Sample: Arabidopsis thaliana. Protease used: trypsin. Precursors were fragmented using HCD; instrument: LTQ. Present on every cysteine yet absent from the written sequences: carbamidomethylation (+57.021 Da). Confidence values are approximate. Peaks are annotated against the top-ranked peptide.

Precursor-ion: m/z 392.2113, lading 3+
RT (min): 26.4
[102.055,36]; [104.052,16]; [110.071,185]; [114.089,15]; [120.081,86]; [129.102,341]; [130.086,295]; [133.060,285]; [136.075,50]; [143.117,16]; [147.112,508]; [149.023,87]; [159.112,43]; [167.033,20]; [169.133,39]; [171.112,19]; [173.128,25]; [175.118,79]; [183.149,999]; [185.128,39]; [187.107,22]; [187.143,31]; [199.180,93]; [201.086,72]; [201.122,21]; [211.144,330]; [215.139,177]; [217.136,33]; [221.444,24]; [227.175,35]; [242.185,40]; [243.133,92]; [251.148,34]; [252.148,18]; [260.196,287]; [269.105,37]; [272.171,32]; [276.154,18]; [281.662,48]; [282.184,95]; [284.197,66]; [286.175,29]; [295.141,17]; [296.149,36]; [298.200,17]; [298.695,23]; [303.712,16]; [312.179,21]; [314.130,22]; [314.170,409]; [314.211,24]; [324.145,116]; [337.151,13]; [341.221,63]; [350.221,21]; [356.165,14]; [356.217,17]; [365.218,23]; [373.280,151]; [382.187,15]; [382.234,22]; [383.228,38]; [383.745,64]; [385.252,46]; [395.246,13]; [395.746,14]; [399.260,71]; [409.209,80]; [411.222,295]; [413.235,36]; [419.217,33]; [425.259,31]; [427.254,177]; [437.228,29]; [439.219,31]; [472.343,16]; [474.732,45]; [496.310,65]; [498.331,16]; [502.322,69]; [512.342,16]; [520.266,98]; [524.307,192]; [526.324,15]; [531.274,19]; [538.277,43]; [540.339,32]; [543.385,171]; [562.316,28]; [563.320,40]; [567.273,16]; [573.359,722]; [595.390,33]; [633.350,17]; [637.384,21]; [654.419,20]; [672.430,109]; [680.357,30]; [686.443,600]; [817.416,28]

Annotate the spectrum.
immonium E	102.055
immonium M	104.052
immonium H	110.071
y1-H2O	129.102
y1-NH3	130.086
immonium Y	136.075
y1	147.112
a2	199.180
b2	227.175
y2	276.154
y6++	409.209
y3	439.219
y7++	474.732
y8++	531.274
y4	567.273
y5	680.357
y6	817.416

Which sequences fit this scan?
LLMHLQYEK
Conf.: fairly confident
Lower-ranked matches: none in contention

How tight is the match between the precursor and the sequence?
Error -8.1 ppm vs. calculated m/z 392.2145.

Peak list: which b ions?
b2.

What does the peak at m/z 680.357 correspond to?
What appears at m/z 680.357 is y5, namely the last 5 residues (LQYEK), charge 1+.